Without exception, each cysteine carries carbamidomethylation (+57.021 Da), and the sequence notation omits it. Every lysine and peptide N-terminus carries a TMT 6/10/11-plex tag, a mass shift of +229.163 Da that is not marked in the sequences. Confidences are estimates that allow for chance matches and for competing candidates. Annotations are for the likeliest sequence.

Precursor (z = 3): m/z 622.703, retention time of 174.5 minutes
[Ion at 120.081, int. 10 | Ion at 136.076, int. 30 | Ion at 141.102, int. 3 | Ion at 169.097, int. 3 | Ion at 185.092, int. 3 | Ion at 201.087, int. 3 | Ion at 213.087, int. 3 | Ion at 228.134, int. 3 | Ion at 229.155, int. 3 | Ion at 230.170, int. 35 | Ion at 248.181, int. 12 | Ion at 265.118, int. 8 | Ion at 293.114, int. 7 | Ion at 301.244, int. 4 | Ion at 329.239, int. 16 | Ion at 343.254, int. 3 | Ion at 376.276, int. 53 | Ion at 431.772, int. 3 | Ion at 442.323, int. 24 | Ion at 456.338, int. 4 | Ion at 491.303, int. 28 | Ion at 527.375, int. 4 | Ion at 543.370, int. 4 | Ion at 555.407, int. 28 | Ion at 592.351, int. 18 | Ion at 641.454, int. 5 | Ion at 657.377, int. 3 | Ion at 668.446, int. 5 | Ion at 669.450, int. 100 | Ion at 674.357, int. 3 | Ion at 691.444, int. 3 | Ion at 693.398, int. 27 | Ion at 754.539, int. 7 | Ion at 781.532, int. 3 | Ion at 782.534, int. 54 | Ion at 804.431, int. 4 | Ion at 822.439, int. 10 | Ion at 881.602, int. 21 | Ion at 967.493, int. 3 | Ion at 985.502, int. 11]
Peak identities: y1 = 376.276, y2 = 491.303, y3 = 592.351, y4 = 693.398, y5 = 822.439, y6 = 985.502, b1 = 329.239, b2 = 442.323, b3 = 555.407, b4 = 669.450, b5 = 782.534, b6 = 881.602, y5-H2O = 804.431, y6-H2O = 967.493, a1 = 301.244, a4 = 641.454, a5 = 754.539, internal LN = 228.134, internal YE-CO = 265.118, internal YE = 293.114, Imm-Y = 136.076, intact tag = 230.170
Shortlist: {"VLLNLVYETTDK": "99%"}
Calculated mass: 1865.0916 Da | Cleavages seen: 11 of 11 | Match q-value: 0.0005 | Taxon: Homo sapiens | Cleavage: one end was not made by the enzyme | Residues whose order the peaks leave open: none

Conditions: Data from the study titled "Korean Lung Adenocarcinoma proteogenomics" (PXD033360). Sampled organism(s): Homo sapiens. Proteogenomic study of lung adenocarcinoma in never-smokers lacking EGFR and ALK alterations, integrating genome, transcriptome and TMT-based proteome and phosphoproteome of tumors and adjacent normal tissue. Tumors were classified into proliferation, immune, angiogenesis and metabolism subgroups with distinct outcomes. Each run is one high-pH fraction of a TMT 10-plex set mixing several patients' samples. Experimental condition: material: lung tissue; clinical group: never-smoker lung adenocarcinoma without EGFR or ALK alteration; extract: tryptic peptides, high-pH reversed-phase fraction, global proteome; fraction: 10. Proteolytic enzyme: trypsin. How were the spectra acquired? On Q Exactive, using HCD.